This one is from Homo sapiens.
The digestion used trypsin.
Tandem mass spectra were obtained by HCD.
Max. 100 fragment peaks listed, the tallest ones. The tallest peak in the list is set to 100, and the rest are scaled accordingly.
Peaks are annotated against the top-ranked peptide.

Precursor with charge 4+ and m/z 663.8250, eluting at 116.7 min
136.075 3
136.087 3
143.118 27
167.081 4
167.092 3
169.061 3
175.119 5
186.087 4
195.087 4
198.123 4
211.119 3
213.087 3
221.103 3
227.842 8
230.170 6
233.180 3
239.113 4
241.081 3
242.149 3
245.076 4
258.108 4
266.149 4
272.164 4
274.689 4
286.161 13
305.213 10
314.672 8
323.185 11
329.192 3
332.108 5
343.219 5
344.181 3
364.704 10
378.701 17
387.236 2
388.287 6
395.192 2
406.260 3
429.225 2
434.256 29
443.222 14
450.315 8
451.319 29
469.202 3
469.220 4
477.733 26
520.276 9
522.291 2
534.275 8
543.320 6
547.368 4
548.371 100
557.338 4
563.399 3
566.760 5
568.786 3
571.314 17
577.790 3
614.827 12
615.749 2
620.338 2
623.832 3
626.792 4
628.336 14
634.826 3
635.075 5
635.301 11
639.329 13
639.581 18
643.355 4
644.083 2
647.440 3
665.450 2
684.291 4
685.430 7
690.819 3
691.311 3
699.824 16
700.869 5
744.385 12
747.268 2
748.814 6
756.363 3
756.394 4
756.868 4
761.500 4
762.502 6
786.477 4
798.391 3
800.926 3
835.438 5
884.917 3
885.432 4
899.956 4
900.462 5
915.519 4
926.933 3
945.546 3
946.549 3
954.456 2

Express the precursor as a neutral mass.
2651.271 Da, found by subtracting 1.00728 from the m/z and multiplying the difference by 4.

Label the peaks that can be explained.
y1 451.319, y2 548.371, y2^2 274.689, y3 685.430, y3^2 343.219, y4 786.477, y5 915.519, y6^2 522.291, y8^2 643.355, y9^2 700.869, y10^2 744.385, y11^2 800.926, b1 434.256, b2 571.314, b2^2 286.161, b3 628.336, b3^2 314.672, b4 756.394, b4^2 378.701, b5 885.432, b5^2 443.222, b9^2 684.291, b10^2 748.814, y12-H3PO4^2 835.438, y13-H3PO4^2 899.956, b6-H3PO4 954.456, b6-H3PO4^2 477.733, b7-H3PO4^2 534.275, b8-H3PO4^2 577.790, b9-H3PO4^2 635.301, b10-H3PO4^2 699.824, b11-H3PO4^2 756.363, b13-H3PO4^2 884.917, a1 406.260, a2 543.320, p-H3PO4^4 639.329, int(HG-CO) 167.092, int(GQ) 186.087, int(HG) 195.087, int(TH-CO) 211.119, int(TH-H2O) 221.103, int(TH) 239.113, int(LQ) 242.149, int(DE) 245.076, int(QE) 258.108, int(SDE) 332.108, cleaved tag 305.213, p-H3PO4^4 M+1 639.581, b11-H3PO4^2 M+1 756.868, y13-H3PO4^2 M+1 900.462

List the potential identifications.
{"[TMTpro]-EHGQES[Phospho]LSDELQETHPK[TMTpro]": "99%"}

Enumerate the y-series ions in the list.
y1, y2, y3, y4, y5, y6, y8, y9, y10 and y11.

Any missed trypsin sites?
Zero.

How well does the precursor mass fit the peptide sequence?
theoretical_mz=663.8254; error=-0.6 ppm.

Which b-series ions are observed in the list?
b1, b2, b3, b4, b5, b9 and b10.